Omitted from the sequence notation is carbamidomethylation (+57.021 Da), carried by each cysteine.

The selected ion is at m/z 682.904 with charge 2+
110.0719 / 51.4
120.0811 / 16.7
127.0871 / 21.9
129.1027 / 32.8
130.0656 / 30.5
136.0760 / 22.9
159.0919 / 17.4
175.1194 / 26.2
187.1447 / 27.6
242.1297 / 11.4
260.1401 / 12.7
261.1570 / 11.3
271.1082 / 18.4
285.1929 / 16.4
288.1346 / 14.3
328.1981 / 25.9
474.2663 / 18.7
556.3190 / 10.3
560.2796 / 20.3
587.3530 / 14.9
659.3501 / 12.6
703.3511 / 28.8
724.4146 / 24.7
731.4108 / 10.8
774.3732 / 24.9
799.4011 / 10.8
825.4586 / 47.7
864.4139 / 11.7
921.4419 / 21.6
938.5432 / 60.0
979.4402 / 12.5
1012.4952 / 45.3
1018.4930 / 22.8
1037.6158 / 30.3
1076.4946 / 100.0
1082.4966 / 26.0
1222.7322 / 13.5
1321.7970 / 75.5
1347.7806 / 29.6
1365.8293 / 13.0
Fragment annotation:
y1+ 175.12
y4+ 474.27
y5+ 587.35
y6+ 724.41
y7+ 825.46
y8+ 938.54
y9+ 1037.62
b3+ 328.20
a2+ 129.10
immonium H 110.07
Interpretation: VGK(+43.01)VLTHLGLER
Chance of being right: 0.60
Alternative assignments: (+43.01)-VGKVLTHLGLER, probability 0.25
Same sequence; the site is what is uncertain.
Precursor neutral mass: 1363.793 Da

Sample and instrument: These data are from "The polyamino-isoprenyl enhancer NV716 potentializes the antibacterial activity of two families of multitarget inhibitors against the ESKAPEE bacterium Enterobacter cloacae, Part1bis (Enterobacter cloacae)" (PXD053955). Sampled organism(s): Enterobacter cloacae. Sample details: strain: ATCC 23355; material: cell lysate; extract: streptavidin enrichment of click-labelled proteins. The digesting enzyme was trypsin. The mass spectrometer used for acquisition was Q Exactive Plus. Multiply charged fragments may be listed at their singly charged m/z, since the data were charge-deconvoluted.